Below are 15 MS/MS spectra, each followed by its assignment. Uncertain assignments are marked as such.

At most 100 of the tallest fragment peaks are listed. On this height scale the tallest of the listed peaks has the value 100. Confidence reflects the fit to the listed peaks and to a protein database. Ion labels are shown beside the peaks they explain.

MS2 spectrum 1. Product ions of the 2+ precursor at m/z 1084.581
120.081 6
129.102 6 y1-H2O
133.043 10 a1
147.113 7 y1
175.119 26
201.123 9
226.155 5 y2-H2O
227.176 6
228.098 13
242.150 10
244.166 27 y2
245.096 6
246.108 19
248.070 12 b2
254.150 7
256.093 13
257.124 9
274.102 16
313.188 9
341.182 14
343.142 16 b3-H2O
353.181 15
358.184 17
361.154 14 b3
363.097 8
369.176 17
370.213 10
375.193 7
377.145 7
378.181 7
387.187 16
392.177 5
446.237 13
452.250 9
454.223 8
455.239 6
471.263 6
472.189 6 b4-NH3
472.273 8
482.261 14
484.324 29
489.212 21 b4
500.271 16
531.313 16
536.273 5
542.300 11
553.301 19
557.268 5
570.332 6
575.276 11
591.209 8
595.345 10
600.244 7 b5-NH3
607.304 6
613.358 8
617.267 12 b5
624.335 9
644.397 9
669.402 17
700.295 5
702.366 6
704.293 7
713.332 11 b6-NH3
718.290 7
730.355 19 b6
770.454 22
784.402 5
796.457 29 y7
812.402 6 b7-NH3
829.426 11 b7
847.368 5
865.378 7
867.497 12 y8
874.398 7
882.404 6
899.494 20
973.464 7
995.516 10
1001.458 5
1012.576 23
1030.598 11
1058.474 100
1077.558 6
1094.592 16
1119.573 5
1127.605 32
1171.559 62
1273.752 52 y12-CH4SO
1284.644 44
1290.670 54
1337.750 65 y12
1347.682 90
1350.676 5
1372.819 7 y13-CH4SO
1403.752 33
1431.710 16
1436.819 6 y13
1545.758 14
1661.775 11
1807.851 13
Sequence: C[+57.0215]SLQQLVPM[+15.9949]LLAPENLVPK picked at isotope +2 - probable, 90%

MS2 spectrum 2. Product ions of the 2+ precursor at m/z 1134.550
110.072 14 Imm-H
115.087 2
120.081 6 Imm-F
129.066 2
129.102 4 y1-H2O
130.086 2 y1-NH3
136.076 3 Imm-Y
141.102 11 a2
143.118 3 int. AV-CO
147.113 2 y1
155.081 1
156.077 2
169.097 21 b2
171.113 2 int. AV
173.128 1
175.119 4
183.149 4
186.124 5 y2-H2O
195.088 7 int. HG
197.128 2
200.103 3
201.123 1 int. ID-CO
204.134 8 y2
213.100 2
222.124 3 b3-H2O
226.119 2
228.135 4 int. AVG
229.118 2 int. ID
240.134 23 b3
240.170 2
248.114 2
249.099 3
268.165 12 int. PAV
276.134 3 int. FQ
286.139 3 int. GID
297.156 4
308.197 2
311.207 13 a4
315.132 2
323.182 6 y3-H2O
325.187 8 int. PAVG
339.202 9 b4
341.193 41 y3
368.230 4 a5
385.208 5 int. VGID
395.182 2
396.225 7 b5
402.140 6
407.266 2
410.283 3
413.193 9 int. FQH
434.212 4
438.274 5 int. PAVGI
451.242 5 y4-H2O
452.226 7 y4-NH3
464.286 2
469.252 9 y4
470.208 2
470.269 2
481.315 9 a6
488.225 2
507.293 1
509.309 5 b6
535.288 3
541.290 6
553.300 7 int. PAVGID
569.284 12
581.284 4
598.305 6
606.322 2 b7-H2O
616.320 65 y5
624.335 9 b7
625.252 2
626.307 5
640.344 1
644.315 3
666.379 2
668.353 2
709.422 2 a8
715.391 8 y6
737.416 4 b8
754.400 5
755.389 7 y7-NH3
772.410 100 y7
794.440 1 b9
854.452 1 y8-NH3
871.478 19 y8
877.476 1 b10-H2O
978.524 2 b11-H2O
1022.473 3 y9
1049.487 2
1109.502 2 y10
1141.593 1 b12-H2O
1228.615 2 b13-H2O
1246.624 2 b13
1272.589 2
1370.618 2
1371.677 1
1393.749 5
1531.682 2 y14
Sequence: APAVGIDLGTTYSC[+47.9847]VGVFQHGK - probable, 90%

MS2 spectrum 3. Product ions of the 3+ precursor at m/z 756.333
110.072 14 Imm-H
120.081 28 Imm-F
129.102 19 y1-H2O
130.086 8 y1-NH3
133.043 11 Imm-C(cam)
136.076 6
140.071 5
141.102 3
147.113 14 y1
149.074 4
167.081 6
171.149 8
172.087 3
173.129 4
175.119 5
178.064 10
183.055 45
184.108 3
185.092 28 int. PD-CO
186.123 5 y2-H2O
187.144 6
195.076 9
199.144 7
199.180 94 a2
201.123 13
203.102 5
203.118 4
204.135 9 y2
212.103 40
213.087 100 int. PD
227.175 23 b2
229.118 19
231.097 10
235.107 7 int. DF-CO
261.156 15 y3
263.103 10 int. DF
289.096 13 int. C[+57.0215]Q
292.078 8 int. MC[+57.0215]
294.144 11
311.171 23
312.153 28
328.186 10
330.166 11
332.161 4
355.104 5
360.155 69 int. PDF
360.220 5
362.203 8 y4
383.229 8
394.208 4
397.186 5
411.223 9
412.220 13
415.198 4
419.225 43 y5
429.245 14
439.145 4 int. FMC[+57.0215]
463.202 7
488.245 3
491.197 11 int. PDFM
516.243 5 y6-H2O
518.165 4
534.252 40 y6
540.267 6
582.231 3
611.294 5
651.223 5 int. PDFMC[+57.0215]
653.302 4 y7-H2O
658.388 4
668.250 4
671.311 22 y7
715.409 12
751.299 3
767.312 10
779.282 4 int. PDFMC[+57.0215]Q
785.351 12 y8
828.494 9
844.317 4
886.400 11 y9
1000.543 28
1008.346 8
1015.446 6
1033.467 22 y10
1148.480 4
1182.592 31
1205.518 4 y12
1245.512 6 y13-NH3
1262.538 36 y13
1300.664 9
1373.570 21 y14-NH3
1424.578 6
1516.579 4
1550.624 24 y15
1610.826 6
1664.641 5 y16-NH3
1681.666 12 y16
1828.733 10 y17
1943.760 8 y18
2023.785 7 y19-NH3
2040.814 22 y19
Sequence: IIPDFMC[+57.0215]QGGDFTNHN[+0.9840]GTGGK - confident, 99%

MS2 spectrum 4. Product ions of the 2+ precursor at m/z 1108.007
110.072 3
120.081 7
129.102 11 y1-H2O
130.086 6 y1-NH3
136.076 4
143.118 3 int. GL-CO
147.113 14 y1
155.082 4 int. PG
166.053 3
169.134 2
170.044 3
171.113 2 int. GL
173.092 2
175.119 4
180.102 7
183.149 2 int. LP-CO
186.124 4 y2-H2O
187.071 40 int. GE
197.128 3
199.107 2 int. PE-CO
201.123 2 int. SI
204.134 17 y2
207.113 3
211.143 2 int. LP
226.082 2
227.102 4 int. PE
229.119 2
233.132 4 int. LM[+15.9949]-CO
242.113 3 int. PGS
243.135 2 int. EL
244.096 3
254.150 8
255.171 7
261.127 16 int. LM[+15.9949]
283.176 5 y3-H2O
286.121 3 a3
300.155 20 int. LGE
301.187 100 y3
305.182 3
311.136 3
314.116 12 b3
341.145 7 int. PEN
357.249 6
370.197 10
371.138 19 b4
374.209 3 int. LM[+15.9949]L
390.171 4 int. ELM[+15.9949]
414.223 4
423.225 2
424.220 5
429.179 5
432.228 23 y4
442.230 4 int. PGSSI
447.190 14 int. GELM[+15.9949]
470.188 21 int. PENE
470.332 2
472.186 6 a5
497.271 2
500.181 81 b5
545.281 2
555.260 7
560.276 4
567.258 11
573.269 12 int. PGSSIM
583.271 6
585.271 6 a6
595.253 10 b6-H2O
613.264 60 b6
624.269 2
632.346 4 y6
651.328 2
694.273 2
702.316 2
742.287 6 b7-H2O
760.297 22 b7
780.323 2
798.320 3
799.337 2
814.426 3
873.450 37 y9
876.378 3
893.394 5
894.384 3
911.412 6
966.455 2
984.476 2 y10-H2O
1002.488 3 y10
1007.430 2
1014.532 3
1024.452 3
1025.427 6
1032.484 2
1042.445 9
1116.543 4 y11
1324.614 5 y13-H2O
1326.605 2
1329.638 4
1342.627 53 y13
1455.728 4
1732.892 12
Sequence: C[+39.9949]GLGELM[+15.9949]LPENEPGSSIMPGK - likely, 70% or another sequence or form - unlikely, 30%

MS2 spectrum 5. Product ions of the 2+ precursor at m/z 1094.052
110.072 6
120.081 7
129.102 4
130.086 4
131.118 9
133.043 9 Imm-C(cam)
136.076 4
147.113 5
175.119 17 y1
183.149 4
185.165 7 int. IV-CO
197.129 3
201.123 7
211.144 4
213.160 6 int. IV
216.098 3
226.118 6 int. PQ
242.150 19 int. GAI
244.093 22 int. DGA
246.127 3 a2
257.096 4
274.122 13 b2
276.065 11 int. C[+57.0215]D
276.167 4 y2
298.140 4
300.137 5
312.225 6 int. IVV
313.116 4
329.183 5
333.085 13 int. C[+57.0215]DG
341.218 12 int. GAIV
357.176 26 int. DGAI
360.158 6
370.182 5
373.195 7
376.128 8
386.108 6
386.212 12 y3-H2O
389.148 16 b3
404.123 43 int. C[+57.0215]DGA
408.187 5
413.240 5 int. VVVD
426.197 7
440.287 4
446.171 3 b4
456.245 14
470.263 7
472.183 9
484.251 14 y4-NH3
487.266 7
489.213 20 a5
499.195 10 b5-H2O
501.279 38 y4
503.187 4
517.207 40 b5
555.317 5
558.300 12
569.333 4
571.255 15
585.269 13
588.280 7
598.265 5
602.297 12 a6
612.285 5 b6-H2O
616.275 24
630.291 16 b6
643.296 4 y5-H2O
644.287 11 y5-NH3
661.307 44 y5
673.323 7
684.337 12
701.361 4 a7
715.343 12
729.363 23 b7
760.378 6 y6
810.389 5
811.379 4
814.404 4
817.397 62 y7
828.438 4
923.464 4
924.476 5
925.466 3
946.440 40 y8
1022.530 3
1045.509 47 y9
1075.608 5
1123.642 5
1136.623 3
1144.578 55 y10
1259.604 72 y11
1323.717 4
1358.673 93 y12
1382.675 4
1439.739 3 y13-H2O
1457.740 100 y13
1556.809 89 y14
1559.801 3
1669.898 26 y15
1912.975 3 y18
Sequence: LC[+57.0215]DGAIVVVDVVEGVC[+57.0215]PQTR picked at isotope +1 - confident, 99%

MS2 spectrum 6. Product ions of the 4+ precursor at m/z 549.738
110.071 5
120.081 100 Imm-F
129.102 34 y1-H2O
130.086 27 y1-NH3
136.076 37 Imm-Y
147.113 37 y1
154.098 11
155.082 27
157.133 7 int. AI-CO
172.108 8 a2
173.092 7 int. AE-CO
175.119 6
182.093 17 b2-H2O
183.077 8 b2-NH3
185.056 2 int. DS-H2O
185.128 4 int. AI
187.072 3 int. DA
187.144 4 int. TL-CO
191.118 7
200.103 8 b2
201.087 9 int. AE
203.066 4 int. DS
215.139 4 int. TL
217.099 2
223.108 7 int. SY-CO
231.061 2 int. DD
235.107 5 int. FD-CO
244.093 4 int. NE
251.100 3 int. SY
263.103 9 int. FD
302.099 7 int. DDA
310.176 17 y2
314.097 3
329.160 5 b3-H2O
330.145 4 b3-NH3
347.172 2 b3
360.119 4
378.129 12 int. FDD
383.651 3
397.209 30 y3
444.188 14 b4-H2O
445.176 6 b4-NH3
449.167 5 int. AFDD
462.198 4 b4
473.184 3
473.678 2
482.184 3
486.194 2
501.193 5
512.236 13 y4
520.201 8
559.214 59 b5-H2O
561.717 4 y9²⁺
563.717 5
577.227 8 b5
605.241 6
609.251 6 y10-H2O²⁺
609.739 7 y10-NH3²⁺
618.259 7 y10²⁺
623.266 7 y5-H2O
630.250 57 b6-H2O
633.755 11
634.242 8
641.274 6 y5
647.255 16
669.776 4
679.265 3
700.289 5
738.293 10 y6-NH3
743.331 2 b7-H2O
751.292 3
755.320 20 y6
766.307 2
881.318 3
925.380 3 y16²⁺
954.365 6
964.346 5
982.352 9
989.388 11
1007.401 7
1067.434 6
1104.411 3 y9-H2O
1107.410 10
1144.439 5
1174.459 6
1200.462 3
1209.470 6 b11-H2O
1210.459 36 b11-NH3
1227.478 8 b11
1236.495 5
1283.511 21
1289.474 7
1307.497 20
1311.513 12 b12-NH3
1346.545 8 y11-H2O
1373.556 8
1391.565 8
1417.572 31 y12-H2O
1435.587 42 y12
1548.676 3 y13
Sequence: QAFDDAIAELDTLNEDSYK plus a calcium ion in place of two protons (+37.947 Da), site not determined - probable, 90%

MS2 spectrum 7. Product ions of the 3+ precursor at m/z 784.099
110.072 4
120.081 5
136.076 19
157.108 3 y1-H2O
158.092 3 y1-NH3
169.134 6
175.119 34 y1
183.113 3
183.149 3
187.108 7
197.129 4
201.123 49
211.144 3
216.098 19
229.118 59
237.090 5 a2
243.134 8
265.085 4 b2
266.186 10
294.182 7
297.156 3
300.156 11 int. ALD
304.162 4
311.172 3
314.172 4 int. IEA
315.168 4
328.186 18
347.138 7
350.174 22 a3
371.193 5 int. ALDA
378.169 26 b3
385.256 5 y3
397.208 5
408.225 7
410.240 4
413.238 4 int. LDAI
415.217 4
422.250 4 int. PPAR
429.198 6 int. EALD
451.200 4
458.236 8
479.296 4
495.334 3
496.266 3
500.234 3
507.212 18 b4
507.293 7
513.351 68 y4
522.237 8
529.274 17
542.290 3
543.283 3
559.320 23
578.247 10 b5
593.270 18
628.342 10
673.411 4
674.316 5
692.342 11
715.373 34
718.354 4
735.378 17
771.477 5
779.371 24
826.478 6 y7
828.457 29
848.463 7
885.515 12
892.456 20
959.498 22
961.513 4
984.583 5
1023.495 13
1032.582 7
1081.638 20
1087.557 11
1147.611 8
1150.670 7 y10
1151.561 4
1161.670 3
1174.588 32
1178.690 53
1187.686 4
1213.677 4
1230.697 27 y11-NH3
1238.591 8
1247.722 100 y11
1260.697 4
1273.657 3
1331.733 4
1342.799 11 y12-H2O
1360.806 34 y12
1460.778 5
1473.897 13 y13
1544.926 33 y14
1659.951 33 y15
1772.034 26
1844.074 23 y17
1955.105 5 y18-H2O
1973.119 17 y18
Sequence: C[+47.9847]LIEALDAILPPARPTDKPLR - probable, 85% or another sequence or form - unlikely, 15%

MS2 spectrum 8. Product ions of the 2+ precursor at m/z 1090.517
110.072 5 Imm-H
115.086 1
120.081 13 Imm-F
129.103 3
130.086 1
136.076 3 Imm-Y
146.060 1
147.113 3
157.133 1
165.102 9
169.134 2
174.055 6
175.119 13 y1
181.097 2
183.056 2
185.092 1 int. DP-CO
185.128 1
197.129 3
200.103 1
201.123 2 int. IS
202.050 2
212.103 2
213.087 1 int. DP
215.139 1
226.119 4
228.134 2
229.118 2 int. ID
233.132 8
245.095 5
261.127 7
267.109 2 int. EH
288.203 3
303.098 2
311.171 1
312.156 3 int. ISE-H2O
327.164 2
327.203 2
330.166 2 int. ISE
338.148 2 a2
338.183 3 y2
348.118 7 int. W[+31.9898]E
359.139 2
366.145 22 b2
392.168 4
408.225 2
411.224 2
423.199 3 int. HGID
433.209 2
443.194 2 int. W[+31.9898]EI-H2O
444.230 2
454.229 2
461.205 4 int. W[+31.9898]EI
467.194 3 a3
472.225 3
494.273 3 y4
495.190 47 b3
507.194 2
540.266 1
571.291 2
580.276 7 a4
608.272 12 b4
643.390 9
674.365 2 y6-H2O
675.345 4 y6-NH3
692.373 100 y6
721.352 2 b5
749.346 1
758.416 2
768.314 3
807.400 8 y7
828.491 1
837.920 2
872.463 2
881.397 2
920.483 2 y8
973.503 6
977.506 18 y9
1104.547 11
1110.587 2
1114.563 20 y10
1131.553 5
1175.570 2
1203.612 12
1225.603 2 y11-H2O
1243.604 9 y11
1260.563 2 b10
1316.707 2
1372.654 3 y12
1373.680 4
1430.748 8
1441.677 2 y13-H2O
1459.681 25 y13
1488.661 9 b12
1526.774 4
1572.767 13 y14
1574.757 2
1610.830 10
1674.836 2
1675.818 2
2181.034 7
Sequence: FW[+31.9898]EIISEEHGIDPTGVYR - probable, 90%

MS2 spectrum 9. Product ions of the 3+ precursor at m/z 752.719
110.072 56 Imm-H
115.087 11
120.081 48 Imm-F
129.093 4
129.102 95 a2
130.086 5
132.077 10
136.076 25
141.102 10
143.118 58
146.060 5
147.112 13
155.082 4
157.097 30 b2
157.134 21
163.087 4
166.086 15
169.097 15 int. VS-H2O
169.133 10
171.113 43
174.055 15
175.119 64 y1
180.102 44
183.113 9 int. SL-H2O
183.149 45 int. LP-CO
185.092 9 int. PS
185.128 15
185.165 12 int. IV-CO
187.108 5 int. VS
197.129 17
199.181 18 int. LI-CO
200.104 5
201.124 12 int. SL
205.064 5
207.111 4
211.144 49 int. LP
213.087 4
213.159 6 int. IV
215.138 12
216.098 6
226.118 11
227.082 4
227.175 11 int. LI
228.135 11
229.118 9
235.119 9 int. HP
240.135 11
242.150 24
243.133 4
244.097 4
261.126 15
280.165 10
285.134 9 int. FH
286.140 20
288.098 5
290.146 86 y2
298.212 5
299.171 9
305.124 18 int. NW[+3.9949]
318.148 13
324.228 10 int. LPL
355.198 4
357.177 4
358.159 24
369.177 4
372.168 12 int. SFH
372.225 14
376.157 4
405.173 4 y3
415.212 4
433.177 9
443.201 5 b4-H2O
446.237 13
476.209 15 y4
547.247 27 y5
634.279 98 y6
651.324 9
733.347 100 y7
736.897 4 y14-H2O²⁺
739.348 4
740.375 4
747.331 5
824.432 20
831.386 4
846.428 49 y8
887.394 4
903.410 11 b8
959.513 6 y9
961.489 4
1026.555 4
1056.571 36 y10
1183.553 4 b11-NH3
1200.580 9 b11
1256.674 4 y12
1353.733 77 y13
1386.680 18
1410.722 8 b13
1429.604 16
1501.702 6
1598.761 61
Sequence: GVNW[+3.9949]ASFHPSLPLIVSAADDR - probable, 85% or another sequence or form - unlikely, 15%

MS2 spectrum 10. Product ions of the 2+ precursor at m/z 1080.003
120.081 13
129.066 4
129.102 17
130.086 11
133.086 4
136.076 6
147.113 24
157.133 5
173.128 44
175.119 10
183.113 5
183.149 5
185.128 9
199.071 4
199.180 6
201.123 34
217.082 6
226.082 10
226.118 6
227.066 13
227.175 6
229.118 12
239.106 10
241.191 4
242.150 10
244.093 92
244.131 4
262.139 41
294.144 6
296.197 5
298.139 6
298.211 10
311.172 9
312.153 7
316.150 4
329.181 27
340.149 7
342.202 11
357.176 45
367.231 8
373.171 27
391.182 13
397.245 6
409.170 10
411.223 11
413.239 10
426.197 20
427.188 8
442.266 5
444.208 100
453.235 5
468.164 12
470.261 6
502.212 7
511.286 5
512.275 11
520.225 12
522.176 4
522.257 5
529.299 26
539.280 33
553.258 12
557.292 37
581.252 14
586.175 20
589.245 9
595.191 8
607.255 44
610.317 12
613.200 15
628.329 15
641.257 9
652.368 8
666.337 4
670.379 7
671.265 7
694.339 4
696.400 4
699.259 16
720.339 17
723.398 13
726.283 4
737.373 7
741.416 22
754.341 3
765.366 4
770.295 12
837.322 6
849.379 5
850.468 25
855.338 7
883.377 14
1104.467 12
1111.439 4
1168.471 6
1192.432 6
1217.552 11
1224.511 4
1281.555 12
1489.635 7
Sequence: unknown

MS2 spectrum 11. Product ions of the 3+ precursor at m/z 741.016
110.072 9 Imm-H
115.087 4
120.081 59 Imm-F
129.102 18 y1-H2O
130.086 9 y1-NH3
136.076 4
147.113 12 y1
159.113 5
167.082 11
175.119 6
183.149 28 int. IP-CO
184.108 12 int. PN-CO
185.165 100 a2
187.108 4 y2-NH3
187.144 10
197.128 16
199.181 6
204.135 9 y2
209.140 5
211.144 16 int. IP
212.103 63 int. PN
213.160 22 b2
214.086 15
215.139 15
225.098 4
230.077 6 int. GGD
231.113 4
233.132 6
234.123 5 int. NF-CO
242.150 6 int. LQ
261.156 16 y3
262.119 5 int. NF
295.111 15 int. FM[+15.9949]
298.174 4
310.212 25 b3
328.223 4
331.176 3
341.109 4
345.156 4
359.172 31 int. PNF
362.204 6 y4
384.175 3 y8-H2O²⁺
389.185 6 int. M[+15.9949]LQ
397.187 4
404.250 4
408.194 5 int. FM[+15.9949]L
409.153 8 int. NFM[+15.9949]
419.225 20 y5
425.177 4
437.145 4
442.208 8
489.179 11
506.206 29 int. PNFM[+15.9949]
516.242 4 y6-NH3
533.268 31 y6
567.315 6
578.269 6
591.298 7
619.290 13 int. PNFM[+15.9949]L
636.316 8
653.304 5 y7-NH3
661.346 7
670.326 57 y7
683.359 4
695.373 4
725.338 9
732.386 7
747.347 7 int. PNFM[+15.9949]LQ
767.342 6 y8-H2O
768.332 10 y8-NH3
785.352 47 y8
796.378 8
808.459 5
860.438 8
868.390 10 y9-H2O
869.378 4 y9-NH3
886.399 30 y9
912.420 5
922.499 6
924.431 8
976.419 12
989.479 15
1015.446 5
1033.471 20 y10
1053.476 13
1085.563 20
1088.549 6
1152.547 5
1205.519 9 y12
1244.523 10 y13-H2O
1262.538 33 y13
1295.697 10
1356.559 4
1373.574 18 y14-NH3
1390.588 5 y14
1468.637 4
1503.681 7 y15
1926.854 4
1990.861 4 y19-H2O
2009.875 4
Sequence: VIPNFM[+15.9949]LQGGDFTN[+0.9840]HNGTGGK - confident, 98%

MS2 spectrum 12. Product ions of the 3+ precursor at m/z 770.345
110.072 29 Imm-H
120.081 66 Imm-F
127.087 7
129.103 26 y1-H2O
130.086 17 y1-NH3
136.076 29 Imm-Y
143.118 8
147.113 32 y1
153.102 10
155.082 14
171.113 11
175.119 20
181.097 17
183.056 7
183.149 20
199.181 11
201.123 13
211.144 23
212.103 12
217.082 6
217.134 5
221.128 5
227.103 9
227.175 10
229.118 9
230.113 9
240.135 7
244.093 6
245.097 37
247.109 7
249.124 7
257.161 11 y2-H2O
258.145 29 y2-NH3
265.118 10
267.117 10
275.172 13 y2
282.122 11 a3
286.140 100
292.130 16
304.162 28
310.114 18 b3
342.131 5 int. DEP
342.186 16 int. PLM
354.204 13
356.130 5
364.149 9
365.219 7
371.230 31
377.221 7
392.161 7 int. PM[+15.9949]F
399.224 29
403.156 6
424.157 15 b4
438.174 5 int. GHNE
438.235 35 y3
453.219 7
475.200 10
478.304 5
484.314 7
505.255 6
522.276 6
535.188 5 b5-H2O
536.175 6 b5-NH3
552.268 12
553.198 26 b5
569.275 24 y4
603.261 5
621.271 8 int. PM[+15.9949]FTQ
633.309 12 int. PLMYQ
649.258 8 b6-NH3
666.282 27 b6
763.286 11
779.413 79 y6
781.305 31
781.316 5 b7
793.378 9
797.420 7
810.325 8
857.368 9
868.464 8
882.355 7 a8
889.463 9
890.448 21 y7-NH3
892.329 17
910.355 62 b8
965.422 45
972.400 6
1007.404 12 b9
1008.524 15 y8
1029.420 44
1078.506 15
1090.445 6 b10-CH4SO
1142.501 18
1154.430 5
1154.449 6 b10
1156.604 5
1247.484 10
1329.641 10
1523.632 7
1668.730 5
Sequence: N[+0.9840]GHNEIDEPM[+15.9949]FTQPLMYQK - probable, 95%

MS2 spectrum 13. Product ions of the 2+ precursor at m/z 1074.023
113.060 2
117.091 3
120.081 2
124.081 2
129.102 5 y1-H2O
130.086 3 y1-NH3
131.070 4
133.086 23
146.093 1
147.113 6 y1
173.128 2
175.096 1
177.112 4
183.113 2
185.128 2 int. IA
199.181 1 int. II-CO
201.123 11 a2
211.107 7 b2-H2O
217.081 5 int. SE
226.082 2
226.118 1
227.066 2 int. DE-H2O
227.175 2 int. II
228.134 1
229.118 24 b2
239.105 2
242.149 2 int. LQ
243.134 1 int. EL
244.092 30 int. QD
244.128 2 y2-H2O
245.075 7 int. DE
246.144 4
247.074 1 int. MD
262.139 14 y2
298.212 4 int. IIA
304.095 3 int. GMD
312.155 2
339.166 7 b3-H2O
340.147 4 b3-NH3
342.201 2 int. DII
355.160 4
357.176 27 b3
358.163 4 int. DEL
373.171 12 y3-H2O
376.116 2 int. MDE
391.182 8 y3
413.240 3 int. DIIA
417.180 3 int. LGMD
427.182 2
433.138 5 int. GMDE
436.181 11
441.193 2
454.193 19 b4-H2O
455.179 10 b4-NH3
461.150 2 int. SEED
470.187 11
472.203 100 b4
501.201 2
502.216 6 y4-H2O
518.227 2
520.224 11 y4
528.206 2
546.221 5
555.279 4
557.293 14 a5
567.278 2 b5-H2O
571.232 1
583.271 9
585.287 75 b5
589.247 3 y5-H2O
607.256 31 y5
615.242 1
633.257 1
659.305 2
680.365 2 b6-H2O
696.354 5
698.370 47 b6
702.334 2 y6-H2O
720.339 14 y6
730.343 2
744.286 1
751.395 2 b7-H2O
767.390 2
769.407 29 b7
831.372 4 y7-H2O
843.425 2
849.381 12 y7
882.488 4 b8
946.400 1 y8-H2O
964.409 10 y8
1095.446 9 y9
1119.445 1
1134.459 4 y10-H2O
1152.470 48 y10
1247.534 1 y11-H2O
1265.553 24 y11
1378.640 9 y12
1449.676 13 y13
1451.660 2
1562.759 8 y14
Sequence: [+27.9949]-SLQDIIAILGMDELSEEDK - probable, 90%

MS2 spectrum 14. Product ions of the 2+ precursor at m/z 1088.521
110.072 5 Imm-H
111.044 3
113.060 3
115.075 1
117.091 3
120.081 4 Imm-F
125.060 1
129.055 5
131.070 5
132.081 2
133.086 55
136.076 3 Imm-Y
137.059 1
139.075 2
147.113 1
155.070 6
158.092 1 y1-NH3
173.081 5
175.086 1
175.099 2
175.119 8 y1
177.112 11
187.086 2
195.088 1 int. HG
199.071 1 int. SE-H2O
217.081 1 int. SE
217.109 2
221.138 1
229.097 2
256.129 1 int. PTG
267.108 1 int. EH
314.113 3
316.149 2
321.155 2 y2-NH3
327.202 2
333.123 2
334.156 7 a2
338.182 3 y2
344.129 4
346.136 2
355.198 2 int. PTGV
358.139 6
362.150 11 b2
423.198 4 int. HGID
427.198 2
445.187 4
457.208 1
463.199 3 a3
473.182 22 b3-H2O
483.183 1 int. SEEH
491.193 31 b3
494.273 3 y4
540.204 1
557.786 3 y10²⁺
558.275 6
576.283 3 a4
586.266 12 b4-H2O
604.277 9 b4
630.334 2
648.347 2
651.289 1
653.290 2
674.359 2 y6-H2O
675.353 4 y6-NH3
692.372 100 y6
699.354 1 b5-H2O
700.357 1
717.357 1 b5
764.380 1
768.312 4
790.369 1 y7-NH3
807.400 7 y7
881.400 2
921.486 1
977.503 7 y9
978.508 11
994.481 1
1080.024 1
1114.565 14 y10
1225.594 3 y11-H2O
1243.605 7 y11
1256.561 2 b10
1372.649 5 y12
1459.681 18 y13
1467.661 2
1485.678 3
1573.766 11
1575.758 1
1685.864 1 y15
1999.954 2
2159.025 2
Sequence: [+27.9949]-FWEIISEEHGIDPTGVYR - likely, 80% or another sequence or form - unlikely, 20%

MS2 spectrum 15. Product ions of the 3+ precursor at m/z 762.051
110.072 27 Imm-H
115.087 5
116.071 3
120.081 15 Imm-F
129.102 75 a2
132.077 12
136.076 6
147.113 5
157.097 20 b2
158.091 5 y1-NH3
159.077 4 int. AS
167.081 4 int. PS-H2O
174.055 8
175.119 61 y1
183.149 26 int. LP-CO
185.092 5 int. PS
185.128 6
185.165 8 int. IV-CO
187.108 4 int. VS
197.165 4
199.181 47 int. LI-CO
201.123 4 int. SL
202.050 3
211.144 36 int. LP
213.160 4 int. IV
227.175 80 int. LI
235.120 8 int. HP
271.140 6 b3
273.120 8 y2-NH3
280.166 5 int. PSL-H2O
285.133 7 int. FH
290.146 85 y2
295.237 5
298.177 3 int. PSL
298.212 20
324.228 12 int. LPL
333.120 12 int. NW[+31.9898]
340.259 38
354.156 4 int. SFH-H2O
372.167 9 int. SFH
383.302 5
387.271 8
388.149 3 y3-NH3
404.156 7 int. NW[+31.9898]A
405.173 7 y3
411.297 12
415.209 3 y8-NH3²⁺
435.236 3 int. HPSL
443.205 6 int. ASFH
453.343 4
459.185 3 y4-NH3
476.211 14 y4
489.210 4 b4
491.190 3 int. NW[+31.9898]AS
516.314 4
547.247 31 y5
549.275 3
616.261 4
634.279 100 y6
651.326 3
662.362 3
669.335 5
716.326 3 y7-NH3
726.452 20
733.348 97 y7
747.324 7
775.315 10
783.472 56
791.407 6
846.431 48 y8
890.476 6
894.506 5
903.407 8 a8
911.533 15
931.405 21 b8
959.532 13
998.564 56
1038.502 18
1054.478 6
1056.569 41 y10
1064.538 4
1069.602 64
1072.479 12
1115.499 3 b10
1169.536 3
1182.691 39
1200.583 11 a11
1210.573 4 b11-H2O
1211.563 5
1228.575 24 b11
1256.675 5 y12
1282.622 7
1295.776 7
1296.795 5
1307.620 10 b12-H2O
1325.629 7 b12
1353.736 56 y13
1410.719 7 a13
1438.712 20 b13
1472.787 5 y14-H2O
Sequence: GVNW[+31.9898]ASFHPSLPLIVSAADDR - probable, 90%

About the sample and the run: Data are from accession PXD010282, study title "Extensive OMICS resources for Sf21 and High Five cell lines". Organisms in this study: Spodoptera frugiperda and Trichoplusia ni. The sample was digested using trypsin. These are deconvoluted peaks, so an ion of higher charge, the precursor included, can appear at its 1+ m/z.